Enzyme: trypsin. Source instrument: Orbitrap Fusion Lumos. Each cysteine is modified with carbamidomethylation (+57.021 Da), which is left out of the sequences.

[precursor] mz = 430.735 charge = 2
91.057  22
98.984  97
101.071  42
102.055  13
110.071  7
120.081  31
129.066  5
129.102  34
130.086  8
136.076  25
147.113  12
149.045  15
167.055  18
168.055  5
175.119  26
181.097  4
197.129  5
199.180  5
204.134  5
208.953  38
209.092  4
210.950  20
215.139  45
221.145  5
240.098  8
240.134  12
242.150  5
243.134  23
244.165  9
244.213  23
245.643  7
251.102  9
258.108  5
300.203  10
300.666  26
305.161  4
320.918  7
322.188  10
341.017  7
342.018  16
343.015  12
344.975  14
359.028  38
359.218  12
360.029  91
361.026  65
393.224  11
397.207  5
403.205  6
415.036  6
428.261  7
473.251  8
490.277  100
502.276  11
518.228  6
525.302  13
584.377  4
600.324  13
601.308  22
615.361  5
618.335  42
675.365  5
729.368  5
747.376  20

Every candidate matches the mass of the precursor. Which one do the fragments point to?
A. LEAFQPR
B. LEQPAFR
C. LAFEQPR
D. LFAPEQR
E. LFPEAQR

The peptide is LEQPAFR (B).

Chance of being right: 99%
Labelled peaks:
175.119	y1
322.188	y2
393.224	y3
490.277	y4
245.643	y4^2
618.335	y5
747.376	y6
243.134	b2
305.161	y2-NH3
473.251	y4-NH3
601.308	y5-NH3
729.368	y6-H2O
215.139	a2
101.071	immonium Q
102.055	immonium E
120.081	immonium F